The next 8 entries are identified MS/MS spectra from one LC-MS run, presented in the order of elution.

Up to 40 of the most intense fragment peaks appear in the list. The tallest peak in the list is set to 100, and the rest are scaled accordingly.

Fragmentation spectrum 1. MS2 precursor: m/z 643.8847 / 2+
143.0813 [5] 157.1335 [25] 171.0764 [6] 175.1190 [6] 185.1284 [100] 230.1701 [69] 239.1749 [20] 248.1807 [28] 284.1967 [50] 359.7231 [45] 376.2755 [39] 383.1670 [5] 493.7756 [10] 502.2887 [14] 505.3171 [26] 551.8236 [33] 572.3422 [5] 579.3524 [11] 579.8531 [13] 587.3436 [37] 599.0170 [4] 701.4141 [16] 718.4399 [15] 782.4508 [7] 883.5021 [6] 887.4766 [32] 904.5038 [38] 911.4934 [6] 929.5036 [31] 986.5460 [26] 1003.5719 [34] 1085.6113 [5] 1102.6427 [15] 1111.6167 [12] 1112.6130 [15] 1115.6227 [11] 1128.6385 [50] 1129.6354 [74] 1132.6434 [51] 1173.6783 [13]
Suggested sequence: IAVVGEGREK[TMT6plex] [high, 99%]
PTMs: a TMT 6/10/11-plex tag on K10; Calculated monoisotopic mass: 1285.7557 Da
Peak labels:
143.0813 [5][unknown] 157.1335 [25][a2] 171.0764 [6][unknown] 175.1190 [6][unknown] 185.1284 [100][b2] 230.1701 [69][tag ion] 239.1749 [20][unknown] 248.1807 [28][unknown] 284.1967 [50][b3] 359.7231 [45][unknown] 376.2755 [39][y1] 383.1670 [5][unknown] 493.7756 [10][y7-NH3²⁺] 502.2887 [14][y7²⁺] 505.3171 [26][y2] 551.8236 [33][y8²⁺] 572.3422 [5][unknown] 579.3524 [11][unknown] 579.8531 [13][unknown] 587.3436 [37][y9²⁺] 599.0170 [4][unknown] 701.4141 [16][y4-NH3] 718.4399 [15][y4] 782.4508 [7][b8] 883.5021 [6][a9] 887.4766 [32][y6-NH3] 904.5038 [38][y6] 911.4934 [6][b9] 929.5036 [31][unknown] 986.5460 [26][y7-NH3] 1003.5719 [34][y7] 1085.6113 [5][y8-NH3] 1102.6427 [15][y8] 1111.6167 [12][unknown] 1112.6130 [15][unknown] 1115.6227 [11][unknown] 1128.6385 [50][unknown] 1129.6354 [74][unknown] 1132.6434 [51][unknown] 1173.6783 [13][y9]

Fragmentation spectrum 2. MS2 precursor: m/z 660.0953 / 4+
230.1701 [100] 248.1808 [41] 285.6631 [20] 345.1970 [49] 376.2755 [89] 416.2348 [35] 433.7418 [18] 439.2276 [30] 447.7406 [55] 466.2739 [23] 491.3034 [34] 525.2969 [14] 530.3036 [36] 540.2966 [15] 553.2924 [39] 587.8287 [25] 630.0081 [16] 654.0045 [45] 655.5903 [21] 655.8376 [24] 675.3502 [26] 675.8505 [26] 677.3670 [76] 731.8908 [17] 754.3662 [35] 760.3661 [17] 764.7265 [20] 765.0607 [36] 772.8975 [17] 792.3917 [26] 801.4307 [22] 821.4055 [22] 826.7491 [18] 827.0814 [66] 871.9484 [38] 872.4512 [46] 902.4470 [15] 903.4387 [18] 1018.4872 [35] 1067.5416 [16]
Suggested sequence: [TMT6plex]-DAHQGRPTWALRPEDGEDK[TMT6plex] with an M+1 precursor [high, 99%]
PTMs: a TMT 6/10/11-plex tag on the N-terminus and a TMT 6/10/11-plex tag on K19; Calculated monoisotopic mass: 2635.3509 Da
Peak labels:
230.1701 [100][tag ion] 248.1808 [41][unknown] 285.6631 [20][unknown] 345.1970 [49][b1] 376.2755 [89][y1] 416.2348 [35][b2] 433.7418 [18][unknown] 439.2276 [30][b6-NH3²⁺] 447.7406 [55][b6²⁺] 466.2739 [23][unknown] 491.3034 [34][y2] 525.2969 [14][a3] 530.3036 [36][unknown] 540.2966 [15][b12³⁺] 553.2924 [39][b3] 587.8287 [25][unknown] 630.0081 [16][unknown] 654.0045 [45][b15³⁺] 655.5903 [21][precursor-NH3⁴⁺] 655.8376 [24][precursor-NH3⁴⁺ 13C] 675.3502 [26][b10²⁺] 675.8505 [26][b10²⁺ 13C] 677.3670 [76][y4] 731.8908 [17][b11²⁺] 754.3662 [35][b18³⁺] 760.3661 [17][unknown] 764.7265 [20][y18³⁺] 765.0607 [36][y18³⁺ 13C] 772.8975 [17][y11²⁺] 792.3917 [26][y5] 801.4307 [22][b12-NH3²⁺] 821.4055 [22][unknown] 826.7491 [18][unknown] 827.0814 [66][unknown] 871.9484 [38][y13²⁺] 872.4512 [46][y13²⁺ 13C] 902.4470 [15][unknown] 903.4387 [18][unknown] 1018.4872 [35][y7] 1067.5416 [16][unknown]

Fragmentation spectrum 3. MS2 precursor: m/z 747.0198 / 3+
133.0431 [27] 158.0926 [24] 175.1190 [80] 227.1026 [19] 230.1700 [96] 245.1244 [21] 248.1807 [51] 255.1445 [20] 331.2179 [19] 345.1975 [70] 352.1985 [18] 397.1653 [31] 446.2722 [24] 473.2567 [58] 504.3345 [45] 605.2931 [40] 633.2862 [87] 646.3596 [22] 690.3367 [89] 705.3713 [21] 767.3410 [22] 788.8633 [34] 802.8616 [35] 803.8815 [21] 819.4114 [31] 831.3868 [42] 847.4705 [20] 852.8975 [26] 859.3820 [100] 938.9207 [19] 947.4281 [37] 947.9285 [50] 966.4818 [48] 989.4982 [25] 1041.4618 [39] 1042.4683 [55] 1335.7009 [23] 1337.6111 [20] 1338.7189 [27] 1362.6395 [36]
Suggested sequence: [TMT6plex]-DQC[Carbamidomethyl]PEPC[Carbamidomethyl]RFNAVC[Carbamidomethyl]LSR with an M+1 precursor [high, 99%]
PTMs: a TMT 6/10/11-plex tag on the N-terminus, carbamidomethylation on C3, carbamidomethylation on C7 and carbamidomethylation on C13; Calculated monoisotopic mass: 2237.0343 Da
Peak labels:
133.0431 [27][immonium C(cam)] 158.0926 [24][y1-NH3] 175.1190 [80][y1] 227.1026 [19][int PE] 230.1700 [96][tag ion] 245.1244 [21][y2-NH3] 248.1807 [51][unknown] 255.1445 [20][unknown] 331.2179 [19][unknown] 345.1975 [70][b1] 352.1985 [18][unknown] 397.1653 [31][unknown] 446.2722 [24][unknown] 473.2567 [58][b2] 504.3345 [45][unknown] 605.2931 [40][a3] 633.2862 [87][b3] 646.3596 [22][unknown] 690.3367 [89][y11²⁺] 705.3713 [21][y6] 767.3410 [22][b10²⁺] 788.8633 [34][unknown] 802.8616 [35][b11²⁺] 803.8815 [21][unknown] 819.4114 [31][y7] 831.3868 [42][a5] 847.4705 [20][unknown] 852.8975 [26][unknown] 859.3820 [100][b5] 938.9207 [19][y15-NH3²⁺] 947.4281 [37][y15²⁺] 947.9285 [50][y15²⁺ 13C] 966.4818 [48][y8] 989.4982 [25][unknown] 1041.4618 [39][unknown] 1042.4683 [55][unknown] 1335.7009 [23][unknown] 1337.6111 [20][unknown] 1338.7189 [27][unknown] 1362.6395 [36][y11-NH3]

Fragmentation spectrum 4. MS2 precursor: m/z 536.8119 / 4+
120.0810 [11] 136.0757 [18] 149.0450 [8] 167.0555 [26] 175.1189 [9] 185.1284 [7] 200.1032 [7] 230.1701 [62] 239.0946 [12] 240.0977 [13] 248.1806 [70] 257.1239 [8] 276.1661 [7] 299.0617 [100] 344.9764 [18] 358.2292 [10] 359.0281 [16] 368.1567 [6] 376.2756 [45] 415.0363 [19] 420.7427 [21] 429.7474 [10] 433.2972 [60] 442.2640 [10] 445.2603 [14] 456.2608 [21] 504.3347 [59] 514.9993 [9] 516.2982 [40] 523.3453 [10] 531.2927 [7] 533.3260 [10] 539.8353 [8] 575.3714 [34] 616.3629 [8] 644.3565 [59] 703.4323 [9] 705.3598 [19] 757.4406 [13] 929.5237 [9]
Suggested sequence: [TMT6plex]-QSAQLTALAAQQQAAGK[TMT6plex] with an M+1 precursor [high, 99%]
PTMs: a TMT 6/10/11-plex tag on the N-terminus and a TMT 6/10/11-plex tag on K17; Calculated monoisotopic mass: 2142.2163 Da
Peak labels:
120.0810 [11][unknown] 136.0757 [18][unknown] 149.0450 [8][unknown] 167.0555 [26][unknown] 175.1189 [9][unknown] 185.1284 [7][unknown] 200.1032 [7][int AAG] 230.1701 [62][tag ion] 239.0946 [12][unknown] 240.0977 [13][unknown] 248.1806 [70][unknown] 257.1239 [8][unknown] 276.1661 [7][unknown] 299.0617 [100][unknown] 344.9764 [18][unknown] 358.2292 [10][b1] 359.0281 [16][unknown] 368.1567 [6][unknown] 376.2756 [45][y1] 415.0363 [19][unknown] 420.7427 [21][unknown] 429.7474 [10][unknown] 433.2972 [60][y2] 442.2640 [10][unknown] 445.2603 [14][b2] 456.2608 [21][unknown] 504.3347 [59][y3] 514.9993 [9][unknown] 516.2982 [40][b3] 523.3453 [10][unknown] 531.2927 [7][unknown] 533.3260 [10][unknown] 539.8353 [8][unknown] 575.3714 [34][y4] 616.3629 [8][a4] 644.3565 [59][b4] 703.4323 [9][y5] 705.3598 [19][unknown] 757.4406 [13][b5] 929.5237 [9][b7]

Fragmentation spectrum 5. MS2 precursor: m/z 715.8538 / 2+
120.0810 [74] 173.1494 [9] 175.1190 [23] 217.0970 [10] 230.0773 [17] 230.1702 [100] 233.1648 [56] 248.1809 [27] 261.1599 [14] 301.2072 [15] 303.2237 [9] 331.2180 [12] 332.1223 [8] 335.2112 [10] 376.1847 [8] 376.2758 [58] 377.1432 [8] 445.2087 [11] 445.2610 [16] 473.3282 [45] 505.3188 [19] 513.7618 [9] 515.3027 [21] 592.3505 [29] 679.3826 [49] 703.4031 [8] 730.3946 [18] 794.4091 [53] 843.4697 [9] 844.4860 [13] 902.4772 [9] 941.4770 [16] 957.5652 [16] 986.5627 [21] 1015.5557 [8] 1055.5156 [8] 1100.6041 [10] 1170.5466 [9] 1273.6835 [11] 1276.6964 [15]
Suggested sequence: FLDNFDSSEK[TMT6plex] [high, 99%]
PTMs: a TMT 6/10/11-plex tag on K10; Calculated monoisotopic mass: 1429.6928 Da
Peak labels:
120.0810 [74][immonium F] 173.1494 [9][unknown] 175.1190 [23][unknown] 217.0970 [10][unknown] 230.0773 [17][int DN] 230.1702 [100][tag ion] 233.1648 [56][a2] 248.1809 [27][unknown] 261.1599 [14][b2] 301.2072 [15][unknown] 303.2237 [9][unknown] 331.2180 [12][unknown] 332.1223 [8][unknown] 335.2112 [10][unknown] 376.1847 [8][b3] 376.2758 [58][y1] 377.1432 [8][int DNF] 445.2087 [11][unknown] 445.2610 [16][unknown] 473.3282 [45][unknown] 505.3188 [19][y2] 513.7618 [9][unknown] 515.3027 [21][unknown] 592.3505 [29][y3] 679.3826 [49][y4] 703.4031 [8][unknown] 730.3946 [18][unknown] 794.4091 [53][y5] 843.4697 [9][unknown] 844.4860 [13][unknown] 902.4772 [9][unknown] 941.4770 [16][y6] 957.5652 [16][unknown] 986.5627 [21][unknown] 1015.5557 [8][unknown] 1055.5156 [8][y7] 1100.6041 [10][unknown] 1170.5466 [9][y8] 1273.6835 [11][unknown] 1276.6964 [15][unknown]

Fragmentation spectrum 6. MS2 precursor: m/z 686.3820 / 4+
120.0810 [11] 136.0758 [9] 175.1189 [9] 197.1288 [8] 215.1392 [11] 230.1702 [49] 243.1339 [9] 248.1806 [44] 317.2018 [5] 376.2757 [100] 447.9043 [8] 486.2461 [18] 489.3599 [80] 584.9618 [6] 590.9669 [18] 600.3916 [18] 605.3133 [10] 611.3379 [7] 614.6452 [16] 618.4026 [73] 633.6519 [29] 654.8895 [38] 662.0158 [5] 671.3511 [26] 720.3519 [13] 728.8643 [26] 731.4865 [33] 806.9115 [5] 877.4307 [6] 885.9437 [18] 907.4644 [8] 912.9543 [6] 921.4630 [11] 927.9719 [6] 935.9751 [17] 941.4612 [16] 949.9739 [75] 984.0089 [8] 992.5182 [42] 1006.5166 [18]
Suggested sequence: [TMT6plex]-SRPEELREDDVGTGAGLLEIK[TMT6plex] [high, 99%]
PTMs: a TMT 6/10/11-plex tag on the N-terminus and a TMT 6/10/11-plex tag on K21; Calculated monoisotopic mass: 2741.4965 Da
Peak labels:
120.0810 [11][unknown] 136.0758 [9][unknown] 175.1189 [9][unknown] 197.1288 [8][unknown] 215.1392 [11][int EL-CO] 230.1702 [49][tag ion] 243.1339 [9][int EL] 248.1806 [44][unknown] 317.2018 [5][b1] 376.2757 [100][y1] 447.9043 [8][b9³⁺] 486.2461 [18][b10³⁺] 489.3599 [80][y2] 584.9618 [6][unknown] 590.9669 [18][b14³⁺] 600.3916 [18][y3-H2O] 605.3133 [10][unknown] 611.3379 [7][unknown] 614.6452 [16][b15³⁺] 618.4026 [73][y3] 633.6519 [29][b16³⁺] 654.8895 [38][unknown] 662.0158 [5][unknown] 671.3511 [26][b9²⁺] 720.3519 [13][b10-NH3²⁺] 728.8643 [26][b10²⁺] 731.4865 [33][y4] 806.9115 [5][b12²⁺] 877.4307 [6][b14-NH3²⁺] 885.9437 [18][b14²⁺] 907.4644 [8][unknown] 912.9543 [6][b15-NH3²⁺] 921.4630 [11][b15²⁺] 927.9719 [6][unknown] 935.9751 [17][unknown] 941.4612 [16][b16-NH3²⁺] 949.9739 [75][b16²⁺] 984.0089 [8][unknown] 992.5182 [42][unknown] 1006.5166 [18][b17²⁺]

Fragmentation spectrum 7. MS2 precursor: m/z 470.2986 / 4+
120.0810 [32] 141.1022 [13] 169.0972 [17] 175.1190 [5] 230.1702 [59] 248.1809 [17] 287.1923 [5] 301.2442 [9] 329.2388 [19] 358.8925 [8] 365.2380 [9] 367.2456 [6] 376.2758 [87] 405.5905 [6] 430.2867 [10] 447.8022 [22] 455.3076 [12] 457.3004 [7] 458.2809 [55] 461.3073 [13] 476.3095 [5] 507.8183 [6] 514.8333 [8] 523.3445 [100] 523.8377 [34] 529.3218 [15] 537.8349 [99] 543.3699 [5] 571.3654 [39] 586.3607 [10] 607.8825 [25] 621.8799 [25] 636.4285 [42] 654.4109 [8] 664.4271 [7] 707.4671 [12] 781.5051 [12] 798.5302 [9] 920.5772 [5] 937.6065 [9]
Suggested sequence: [TMT6plex]-VELPLRHPALFK[TMT6plex] [high, 99%]
PTMs: a TMT 6/10/11-plex tag on the N-terminus and a TMT 6/10/11-plex tag on K12; Calculated monoisotopic mass: 1877.1657 Da
Peak labels:
120.0810 [32][immonium F] 141.1022 [13][int PA-CO] 169.0972 [17][int PA] 175.1190 [5][unknown] 230.1702 [59][tag ion] 248.1809 [17][unknown] 287.1923 [5][unknown] 301.2442 [9][a1] 329.2388 [19][b1] 358.8925 [8][b7³⁺] 365.2380 [9][unknown] 367.2456 [6][int PLR] 376.2758 [87][y1] 405.5905 [6][unknown] 430.2867 [10][a2] 447.8022 [22][unknown] 455.3076 [12][unknown] 457.3004 [7][unknown] 458.2809 [55][b2] 461.3073 [13][unknown] 476.3095 [5][unknown] 507.8183 [6][unknown] 514.8333 [8][unknown] 523.3445 [100][y2] 523.8377 [34][unknown] 529.3218 [15][b7-NH3²⁺] 537.8349 [99][b7²⁺] 543.3699 [5][a3] 571.3654 [39][b3] 586.3607 [10][b8²⁺] 607.8825 [25][unknown] 621.8799 [25][b9²⁺] 636.4285 [42][y3] 654.4109 [8][y9²⁺] 664.4271 [7][unknown] 707.4671 [12][y4] 781.5051 [12][b5] 798.5302 [9][unknown] 920.5772 [5][b6-NH3] 937.6065 [9][b6]

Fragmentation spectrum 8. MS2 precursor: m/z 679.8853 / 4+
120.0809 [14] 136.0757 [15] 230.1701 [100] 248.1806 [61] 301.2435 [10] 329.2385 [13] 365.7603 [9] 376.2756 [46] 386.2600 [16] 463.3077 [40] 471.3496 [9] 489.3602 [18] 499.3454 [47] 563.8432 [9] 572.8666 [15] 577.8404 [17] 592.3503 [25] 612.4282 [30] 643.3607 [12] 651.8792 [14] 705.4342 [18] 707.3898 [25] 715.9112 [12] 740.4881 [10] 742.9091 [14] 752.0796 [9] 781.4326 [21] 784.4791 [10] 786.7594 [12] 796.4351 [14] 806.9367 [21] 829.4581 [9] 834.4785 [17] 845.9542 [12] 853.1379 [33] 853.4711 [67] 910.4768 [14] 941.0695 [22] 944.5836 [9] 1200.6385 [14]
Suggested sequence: [TMT6plex]-VGLLQREEMQAQLRELESK[TMT6plex] with an M+1 precursor [high, 99%]
PTMs: a TMT 6/10/11-plex tag on the N-terminus and a TMT 6/10/11-plex tag on K19; Calculated monoisotopic mass: 2714.5155 Da
Peak labels:
120.0809 [14][unknown] 136.0757 [15][unknown] 230.1701 [100][tag ion] 248.1806 [61][unknown] 301.2435 [10][a1] 329.2385 [13][b1] 365.7603 [9][unknown] 376.2756 [46][y1] 386.2600 [16][b2] 463.3077 [40][y2] 471.3496 [9][a3] 489.3602 [18][unknown] 499.3454 [47][b3] 563.8432 [9][unknown] 572.8666 [15][unknown] 577.8404 [17][b8²⁺] 592.3503 [25][y3] 612.4282 [30][b4] 643.3607 [12][b9²⁺] 651.8792 [14][y9²⁺] 705.4342 [18][y4] 707.3898 [25][b10²⁺] 715.9112 [12][y10²⁺] 740.4881 [10][b5] 742.9091 [14][b11²⁺] 752.0796 [9][unknown] 781.4326 [21][y11²⁺] 784.4791 [10][unknown] 786.7594 [12][unknown] 796.4351 [14][y18³⁺] 806.9367 [21][b12²⁺] 829.4581 [9][unknown] 834.4785 [17][y5] 845.9542 [12][y12²⁺] 853.1379 [33][unknown] 853.4711 [67][unknown] 910.4768 [14][y13²⁺] 941.0695 [22][unknown] 944.5836 [9][unknown] 1200.6385 [14][unknown]

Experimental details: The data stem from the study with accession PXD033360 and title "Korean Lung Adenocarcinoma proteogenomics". The sample was sourced from Homo sapiens. Sample conditions: material: lung tissue; clinical group: never-smoker lung adenocarcinoma without EGFR or ALK alteration; extract: tryptic peptides, high-pH reversed-phase fraction, global proteome; fraction: 1. Proteolytic enzyme: trypsin. Acquisition details: instrument Q Exactive, fragmentation HCD.